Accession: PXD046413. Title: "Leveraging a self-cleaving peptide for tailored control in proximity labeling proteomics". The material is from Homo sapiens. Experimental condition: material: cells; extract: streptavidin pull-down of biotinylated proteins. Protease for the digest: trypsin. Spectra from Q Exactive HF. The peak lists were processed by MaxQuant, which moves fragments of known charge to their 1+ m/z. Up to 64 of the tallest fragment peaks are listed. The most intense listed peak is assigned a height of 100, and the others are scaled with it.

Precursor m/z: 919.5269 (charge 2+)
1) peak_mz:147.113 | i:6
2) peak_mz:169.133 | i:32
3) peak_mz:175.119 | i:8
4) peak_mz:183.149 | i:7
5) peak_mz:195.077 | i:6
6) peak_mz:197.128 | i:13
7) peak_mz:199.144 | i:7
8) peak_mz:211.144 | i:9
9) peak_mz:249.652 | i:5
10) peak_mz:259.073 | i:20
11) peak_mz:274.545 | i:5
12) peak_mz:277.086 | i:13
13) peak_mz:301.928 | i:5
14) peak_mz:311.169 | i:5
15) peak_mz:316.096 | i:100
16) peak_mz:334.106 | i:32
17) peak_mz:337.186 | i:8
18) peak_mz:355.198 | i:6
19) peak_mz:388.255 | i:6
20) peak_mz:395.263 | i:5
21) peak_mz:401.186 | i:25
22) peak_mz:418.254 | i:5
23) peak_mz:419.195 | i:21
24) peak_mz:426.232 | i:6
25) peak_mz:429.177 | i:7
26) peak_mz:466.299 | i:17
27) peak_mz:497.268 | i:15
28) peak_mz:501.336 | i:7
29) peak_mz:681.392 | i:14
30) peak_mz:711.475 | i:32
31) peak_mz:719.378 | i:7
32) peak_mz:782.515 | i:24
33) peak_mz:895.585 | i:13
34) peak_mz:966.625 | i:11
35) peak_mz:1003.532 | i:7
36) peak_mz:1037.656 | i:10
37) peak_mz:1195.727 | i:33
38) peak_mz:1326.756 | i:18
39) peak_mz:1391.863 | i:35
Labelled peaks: 147.113 = y1 +K, 388.255 = y4 +AAV, 501.336 = y5 +I, 711.475 = y7 +PI, 782.515 = y8 +A, 895.585 = y9 +I, 966.625 = y10 +A, 1037.656 = y11 +A, 1195.727 = y13 +GT, 1391.863 = y15 +PV, 277.086 = b2 +EM(ox), 334.106 = b3 +G, 259.073 = b2-H2O, 316.096 = b3-H2O, 429.177 = b4-H2O, 169.133 = internal PV-CO, 183.149 = internal LP-CO, 197.128 = internal PV, 211.144 = internal LP, 355.198 = internal PVGT, 395.263 = internal IAPI, 426.232 = internal PVGTA, 466.299 = internal PIIAA, 497.268 = internal PVGTAA
Ranking:
1. EM(ox)GLPVGTAAIAPIIAAVK	confident, 99%
Monoisotopic mass: 1837.0383 Da
Protein: Zinc phosphodiesterase ELAC protein 2 (ELAC2, Q9BQ52)
Position in protein: 261-279
Measured neutral mass: 1837.039 Da